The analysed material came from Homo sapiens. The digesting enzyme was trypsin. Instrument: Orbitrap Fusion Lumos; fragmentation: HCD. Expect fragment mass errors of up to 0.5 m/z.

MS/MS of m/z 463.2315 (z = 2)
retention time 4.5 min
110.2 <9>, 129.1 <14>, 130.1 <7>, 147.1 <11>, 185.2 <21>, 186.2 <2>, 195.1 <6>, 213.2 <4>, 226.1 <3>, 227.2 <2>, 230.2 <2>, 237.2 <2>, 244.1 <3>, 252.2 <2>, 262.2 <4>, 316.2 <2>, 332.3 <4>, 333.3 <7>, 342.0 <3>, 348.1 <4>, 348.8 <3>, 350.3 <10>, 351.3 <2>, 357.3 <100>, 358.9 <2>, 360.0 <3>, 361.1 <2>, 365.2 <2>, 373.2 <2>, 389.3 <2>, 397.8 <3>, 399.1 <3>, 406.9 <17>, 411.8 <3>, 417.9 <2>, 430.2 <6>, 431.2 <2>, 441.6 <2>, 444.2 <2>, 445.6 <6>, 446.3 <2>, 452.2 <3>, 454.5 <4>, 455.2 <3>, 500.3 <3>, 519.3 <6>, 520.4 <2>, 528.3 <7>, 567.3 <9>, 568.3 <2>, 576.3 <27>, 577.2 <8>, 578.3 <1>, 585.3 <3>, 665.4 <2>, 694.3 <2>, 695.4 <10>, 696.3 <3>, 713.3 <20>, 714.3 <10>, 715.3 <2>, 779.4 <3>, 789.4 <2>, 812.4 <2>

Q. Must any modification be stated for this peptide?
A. The answer is no.

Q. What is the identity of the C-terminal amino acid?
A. K, lysine.

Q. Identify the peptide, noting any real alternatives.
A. LVHGGPCDK
Estimated probability: 0.99

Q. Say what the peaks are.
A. 110.2 -> immonium H; 129.1 -> y1-18; 147.1 -> y1; 185.2 -> a2; 195.1 -> b2-18; 213.2 -> b2; 244.1 -> y2-18; 262.2 -> y2; 332.3 -> b3-18; 350.3 -> b3; 351.3 -> b3 13C; 357.3 -> y7^2; 365.2 -> y3; 406.9 -> y8^2; 446.3 -> b5-18; 519.3 -> y5; 520.4 -> y5 13C; 576.3 -> y6; 577.2 -> y6 13C; 695.4 -> y7-18; 713.3 -> y7; 714.3 -> y7 13C; 779.4 -> b8

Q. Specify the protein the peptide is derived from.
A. Kallikrein-6 (KLK6, Q92876), residues 22 to 30.

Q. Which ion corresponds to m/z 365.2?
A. At m/z 365.2: y3, corresponding to the last 3 residues (CDK), charge 1+.

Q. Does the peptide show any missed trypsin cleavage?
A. There are none.

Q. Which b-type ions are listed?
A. b2, b3 and b8.